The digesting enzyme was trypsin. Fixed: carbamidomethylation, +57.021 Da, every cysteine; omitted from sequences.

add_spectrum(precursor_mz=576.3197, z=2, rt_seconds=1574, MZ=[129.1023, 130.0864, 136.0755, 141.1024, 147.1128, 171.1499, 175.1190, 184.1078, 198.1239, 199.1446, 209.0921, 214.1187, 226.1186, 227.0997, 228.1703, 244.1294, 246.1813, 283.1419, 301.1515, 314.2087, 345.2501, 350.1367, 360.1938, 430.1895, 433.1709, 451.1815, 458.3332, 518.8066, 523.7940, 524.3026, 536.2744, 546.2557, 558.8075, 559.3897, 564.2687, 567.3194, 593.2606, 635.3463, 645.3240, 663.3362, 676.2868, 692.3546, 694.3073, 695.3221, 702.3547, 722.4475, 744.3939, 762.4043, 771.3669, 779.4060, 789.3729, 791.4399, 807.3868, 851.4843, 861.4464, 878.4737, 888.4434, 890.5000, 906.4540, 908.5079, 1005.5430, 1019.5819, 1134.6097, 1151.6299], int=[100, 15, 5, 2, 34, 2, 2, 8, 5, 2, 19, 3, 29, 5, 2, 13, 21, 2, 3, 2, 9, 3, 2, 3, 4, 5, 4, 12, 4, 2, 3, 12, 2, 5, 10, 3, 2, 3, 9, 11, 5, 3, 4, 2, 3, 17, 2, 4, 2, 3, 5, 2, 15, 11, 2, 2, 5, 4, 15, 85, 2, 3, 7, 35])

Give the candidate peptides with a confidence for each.
DKGEYTLVVK - high, 99%

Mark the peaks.
129.1023: y1-H2O; 908.5079: y8; 1151.6299: p; 147.1128: y1; 226.1186: b2-H2O; 246.1813: y2; 722.4475: y6; 807.3868: b7; 130.0864: y1-NH3; 906.4540: b8; 244.1294: b2; 518.8066: y9 2+; 851.4843: y7; 345.2501: y3; 789.3729: b7-H2O; 888.4434: b8-H2O; 451.1815: GEYT internal; 676.2868: b6-H2O; 136.0755: imm(Y); 227.0997: b2-NH3; 559.3897: y5; 694.3073: b6; 890.5000: y8-H2O; 458.3332: y4; 430.1895: b4; 567.3194: p-H2O 2+; 1019.5819: y9-NH3; 350.1367: GEY internal; 301.1515: b3; 1005.5430: b9; 314.2087: TLV internal; 593.2606: b5; 228.1703: y2-H2O; 171.1499: VV-CO internal; 283.1419: b3-H2O; 199.1446: VV internal

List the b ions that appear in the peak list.
b2, b3, b4, b5, b6, b7, b8 and b9.

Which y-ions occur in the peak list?
y1, y2, y3, y4, y5, y6, y7, y8 and y9.